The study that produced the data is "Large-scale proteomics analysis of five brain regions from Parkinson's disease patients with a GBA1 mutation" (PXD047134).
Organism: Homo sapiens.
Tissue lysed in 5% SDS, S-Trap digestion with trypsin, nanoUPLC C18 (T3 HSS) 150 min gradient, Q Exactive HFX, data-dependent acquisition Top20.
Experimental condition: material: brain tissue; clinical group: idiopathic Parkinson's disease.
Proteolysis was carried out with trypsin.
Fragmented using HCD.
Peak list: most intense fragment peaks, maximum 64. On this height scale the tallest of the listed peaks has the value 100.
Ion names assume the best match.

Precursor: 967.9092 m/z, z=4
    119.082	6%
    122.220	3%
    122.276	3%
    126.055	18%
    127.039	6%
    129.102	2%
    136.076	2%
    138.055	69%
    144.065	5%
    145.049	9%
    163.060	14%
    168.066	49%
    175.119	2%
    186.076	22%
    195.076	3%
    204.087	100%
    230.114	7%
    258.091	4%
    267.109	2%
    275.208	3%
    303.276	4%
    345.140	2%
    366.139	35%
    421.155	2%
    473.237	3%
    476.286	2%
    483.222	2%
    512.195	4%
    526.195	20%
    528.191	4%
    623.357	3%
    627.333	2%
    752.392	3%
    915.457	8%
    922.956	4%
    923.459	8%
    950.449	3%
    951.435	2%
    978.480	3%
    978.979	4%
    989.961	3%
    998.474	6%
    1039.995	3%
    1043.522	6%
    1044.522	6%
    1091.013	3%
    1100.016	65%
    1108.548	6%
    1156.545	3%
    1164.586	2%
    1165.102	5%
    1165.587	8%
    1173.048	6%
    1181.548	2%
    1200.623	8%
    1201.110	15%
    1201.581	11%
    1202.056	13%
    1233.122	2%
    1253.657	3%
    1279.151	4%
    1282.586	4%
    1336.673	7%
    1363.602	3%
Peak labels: {"y1 +R": 175.119, "y4 +SLT": 476.286, "y5 +F": 623.357, "y6 +E": 752.392, "y7 +Y": 915.457, "y8 +Q": 1043.522, "y10 +PI": 1253.657, "y10++": 627.333, "b2 +HE": 267.109, "HexNAc fragment": 138.055, "HexNAc fragment": 144.065, "HexNAc-2H2O": 168.066, "HexNAc-H2O": 186.076, "HexNAc": 204.087, "HexHexNAc": 366.139, "Hex2HexNAc": 528.191, "Y0++": 998.474, "Y1++": 1100.016, "Y3++": 1282.586, "Y4++": 1363.602, "internal ENT": 345.140, "imm. Y": 136.076, "y8 13C": 1044.522}
Proposed sequence: HENTSSSPIQYEFSLTR carrying about 1873 Da of N-glycan of unsettled composition 90%
Measured neutral mass: 3867.608 Da